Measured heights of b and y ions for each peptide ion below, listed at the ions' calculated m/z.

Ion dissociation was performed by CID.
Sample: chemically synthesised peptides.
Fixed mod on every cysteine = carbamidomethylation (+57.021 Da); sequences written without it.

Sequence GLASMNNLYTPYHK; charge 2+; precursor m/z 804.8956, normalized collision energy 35
242.150	1	b(3)
284.172	10	y(2)
329.182	3	b(4)
447.235	7	y(3)
460.222	3	b(5)
461.245	1	y(7)++
518.267	2	y(8)++
544.288	100	y(4)
574.265	2	b(6)
575.288	3	y(9)++
640.808	7	y(10)++
645.336	63	y(5)
684.324	37	y(11)++
688.308	4	b(7)
719.843	43	y(12)++
731.843	3	b(13)++
776.385	7	y(13)++
808.399	6	y(6)
921.483	21	y(7)
964.456	12	b(9)
1035.526	23	y(8)
1065.503	20	b(10)
1149.569	38	y(9)
1162.556	1	b(11)
1280.609	11	y(10)
1325.620	3	b(12)
1367.641	9	y(11)
1438.678	3	y(12)
1462.678	10	b(13)

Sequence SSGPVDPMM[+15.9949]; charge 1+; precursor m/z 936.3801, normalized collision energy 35
297.094	7	y(2)
329.146	1	b(4)
394.146	100	y(3)
428.214	1	b(5)
509.173	50	y(4)
543.241	16	b(6)
608.242	1	y(5)
640.294	2	b(7)
705.295	28	y(6)
762.316	74	y(7)
771.334	63	b(8)
849.348	1	y(8)

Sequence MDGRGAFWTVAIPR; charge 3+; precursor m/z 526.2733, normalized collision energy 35
175.119	1	y(1)
193.132	1	y(3)++
228.650	1	y(4)++
230.602	1	b(4)++
247.075	1	b(2)
259.113	1	b(5)++
272.172	9	y(2)
278.184	5	y(5)++
304.096	1	b(3)
328.708	6	y(6)++
368.166	1	b(7)++
385.256	30	y(3)
421.748	6	y(7)++
456.293	100	y(4)
460.197	1	b(4)
461.205	12	b(8)++
495.282	2	y(8)++
511.729	23	b(9)++
517.219	4	b(5)
555.361	30	y(5)
559.311	1	y(10)++
588.256	9	b(6)
596.782	16	b(11)++
637.362	3	y(11)++
653.324	8	b(12)++
656.409	18	y(6)
665.873	5	y(12)++
701.850	1	b(13)++
723.386	7	y(13)++
735.324	6	b(7)
842.488	1	y(7)
921.404	8	b(8)
989.557	1	y(8)
1022.451	5	b(9)
1117.615	1	y(10)
1121.520	1	b(10)
1192.557	1	b(11)

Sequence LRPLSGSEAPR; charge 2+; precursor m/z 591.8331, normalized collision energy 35
175.119	2	y(1)
270.192	16	b(2)
272.172	2	y(2)
280.145	1	y(5)++
284.184	1	b(5)++
308.656	1	y(6)++
312.695	1	b(6)++
343.209	23	y(3)
352.172	1	y(7)++
356.211	1	b(7)++
408.714	1	y(8)++
420.732	1	b(8)++
456.251	1	b(9)++
457.241	9	y(9)++
472.251	1	y(4)
480.329	1	b(4)
504.777	1	b(10)++
535.291	3	y(10)++
559.283	2	y(5)
567.361	2	b(5)
616.305	4	y(6)
624.383	1	b(6)
703.337	12	y(7)
711.415	2	b(7)
816.421	2	y(8)
840.457	38	b(8)
911.495	17	b(9)
913.474	100	y(9)
1008.547	3	b(10)
1069.575	1	y(10)

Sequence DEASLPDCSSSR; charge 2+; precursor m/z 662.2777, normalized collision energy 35
245.077	4	b(2)
262.151	1	y(2)
316.114	8	b(3)
349.183	2	y(3)
356.140	1	y(6)++
403.146	5	b(4)
404.666	2	y(7)++
436.215	1	y(4)
461.208	1	y(8)++
504.724	1	y(9)++
516.230	16	b(5)
540.243	8	y(10)++
596.246	2	y(5)
604.764	1	y(11)++
613.283	1	b(6)
711.273	1	y(6)
728.310	1	b(7)
808.325	100	y(7)
888.340	1	b(8)
921.409	10	y(8)
975.372	1	b(9)
1008.441	8	y(9)
1062.404	1	b(10)
1079.479	2	y(10)
1149.436	1	b(11)

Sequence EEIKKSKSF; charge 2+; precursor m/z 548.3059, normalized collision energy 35
166.086	19	y(1)
250.639	2	b(4)++
253.118	20	y(2)
259.092	13	b(2)
358.203	3	b(6)++
362.721	5	y(6)++
372.177	16	b(3)
381.213	9	y(3)
419.263	72	y(7)++
422.250	36	b(7)++
465.766	100	b(8)++
468.245	22	y(4)
483.785	23	y(8)++
500.271	91	b(4)
596.340	26	y(5)
628.366	6	b(5)
715.398	7	b(6)
724.435	21	y(6)
837.519	15	y(7)
843.493	12	b(7)
930.525	27	b(8)
966.562	4	y(8)

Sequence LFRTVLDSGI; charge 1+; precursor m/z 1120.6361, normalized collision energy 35
391.182	1	y(4)
417.261	2	b(3)
504.266	1	y(5)
518.309	1	b(4)
603.335	1	y(6)
617.377	1	b(5)
704.383	1	y(7)
730.461	4	b(6)
845.488	100	b(7)
860.484	2	y(8)
932.520	2	b(8)
989.541	3	b(9)
1007.552	22	y(9)